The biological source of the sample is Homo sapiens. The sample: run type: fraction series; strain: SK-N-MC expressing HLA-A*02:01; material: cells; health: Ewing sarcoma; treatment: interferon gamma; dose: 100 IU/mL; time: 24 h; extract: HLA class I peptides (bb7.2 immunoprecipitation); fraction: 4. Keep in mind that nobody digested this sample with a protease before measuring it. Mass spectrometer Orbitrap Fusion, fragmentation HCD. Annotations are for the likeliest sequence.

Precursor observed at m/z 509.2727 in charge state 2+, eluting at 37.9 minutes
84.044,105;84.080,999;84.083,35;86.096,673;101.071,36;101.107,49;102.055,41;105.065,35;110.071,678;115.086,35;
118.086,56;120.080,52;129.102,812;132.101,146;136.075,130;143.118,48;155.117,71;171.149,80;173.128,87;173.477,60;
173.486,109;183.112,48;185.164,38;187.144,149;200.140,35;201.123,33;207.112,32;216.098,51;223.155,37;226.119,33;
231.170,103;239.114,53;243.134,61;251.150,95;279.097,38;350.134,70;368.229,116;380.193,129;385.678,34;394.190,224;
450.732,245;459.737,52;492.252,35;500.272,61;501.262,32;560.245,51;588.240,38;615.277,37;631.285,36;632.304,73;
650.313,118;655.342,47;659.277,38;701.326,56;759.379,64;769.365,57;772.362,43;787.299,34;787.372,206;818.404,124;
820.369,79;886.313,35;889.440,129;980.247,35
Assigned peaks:
84.08  K-17 immonium
86.10  L/I immonium
101.11  a1
110.07  H immonium
118.09  y1
136.08  Y immonium
183.11  b2-17
200.14  b2
223.16  int. HL-28
231.17  y2
239.11  int. TH
251.15  int. HL
279.10  int. YD
350.13  int. AYD
368.23  y3
385.68  b7-17^2
394.19  b7^2
450.73  b8^2
632.30  b6-18
650.31  b6
655.34  y6
759.38  a7
769.37  b7-18
787.37  b7
818.40  y7
889.44  y8
Proposed peptides:
1) KAYDATHLV, probability 0.99
Modifications: none | Molecular formula: C46H72N12O14 | Precursor error: +1.7 ppm | Share of listed intensity explained: 60% | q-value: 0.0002 | From protein: S-formylglutathione hydrolase (ESD, P10768) | Species: Homo sapiens | Order not fixed by the main ion series: D4-T6